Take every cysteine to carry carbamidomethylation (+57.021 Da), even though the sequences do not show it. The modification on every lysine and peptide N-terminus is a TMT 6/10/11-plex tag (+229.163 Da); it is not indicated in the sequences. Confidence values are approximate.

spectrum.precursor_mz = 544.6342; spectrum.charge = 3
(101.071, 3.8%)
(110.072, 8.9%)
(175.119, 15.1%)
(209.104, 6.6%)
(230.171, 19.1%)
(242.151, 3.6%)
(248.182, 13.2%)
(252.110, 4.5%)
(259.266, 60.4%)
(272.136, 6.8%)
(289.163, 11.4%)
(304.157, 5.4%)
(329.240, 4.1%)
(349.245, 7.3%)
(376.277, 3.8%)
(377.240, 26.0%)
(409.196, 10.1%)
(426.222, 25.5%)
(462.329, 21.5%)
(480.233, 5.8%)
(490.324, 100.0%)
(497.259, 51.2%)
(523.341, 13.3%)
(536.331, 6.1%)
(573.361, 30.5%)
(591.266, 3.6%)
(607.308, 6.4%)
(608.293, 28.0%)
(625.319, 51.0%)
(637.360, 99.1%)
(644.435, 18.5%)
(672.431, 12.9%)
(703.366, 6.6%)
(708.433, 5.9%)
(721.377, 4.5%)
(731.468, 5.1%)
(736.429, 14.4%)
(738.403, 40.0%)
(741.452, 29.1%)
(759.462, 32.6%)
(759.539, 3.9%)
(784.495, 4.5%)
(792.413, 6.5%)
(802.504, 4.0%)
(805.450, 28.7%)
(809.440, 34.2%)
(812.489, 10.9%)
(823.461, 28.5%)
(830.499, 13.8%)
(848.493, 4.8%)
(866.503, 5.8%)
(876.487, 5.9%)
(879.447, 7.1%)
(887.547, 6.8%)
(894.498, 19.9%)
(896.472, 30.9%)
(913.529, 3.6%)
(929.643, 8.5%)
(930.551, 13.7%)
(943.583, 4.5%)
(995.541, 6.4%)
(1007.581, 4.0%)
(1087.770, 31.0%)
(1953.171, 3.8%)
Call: FIM[Oxidation]VSALQAHNR, near certain
Modifications: oxidation on M3; Calculated mass: 1630.8816 Da; Precursor mass error: -0.5 ppm; Bonds covered: 11 of 11; Protein's organism: Bacillus subtilis; Stretches of unproven order: none
Fragment annotation: 490.324: b(2), 637.360: b(3), 497.259: y(4), 625.319: y(5), 738.403: y(6), 809.440: y(7), 759.462: b(5)-CH4SO, 896.472: y(8), 573.361: b(3)-CH4SO, 805.450: b(5)-H2O, 823.461: b(5), 608.293: y(5)-NH3, 377.240: b(1), 426.222: y(3), 462.329: a(2), 894.498: b(6), 230.171: tag ion, 175.119: y(1), 736.429: b(4), 830.499: b(6)-CH4SO, 672.431: b(4)-CH4SO, 289.163: y(2), 409.196: y(3)-NH3, 110.072: H immonium, 349.245: a(1), 879.447: y(8)-NH3, 272.136: y(2)-NH3, 209.104: internal AH, 792.413: y(7)-NH3, 995.541: y(9), 876.487: b(6)-H2O, 708.433: a(4), 480.233: y(4)-NH3, 866.503: a(6), 252.110: internal HN, 721.377: y(6)-NH3, 943.583: b(7)-CH4SO, 1007.581: b(7), 101.071: Q immonium, 242.151: internal LQ

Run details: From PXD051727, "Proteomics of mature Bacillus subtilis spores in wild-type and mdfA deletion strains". This one is from Bacillus subtilis PY79. Sample conditions: strain: PY79; material: mature spores; extract: high pH reversed-phase peptide fraction; fraction: 8. Enzyme: trypsin. Measurements were performed with Orbitrap Fusion as the instrument.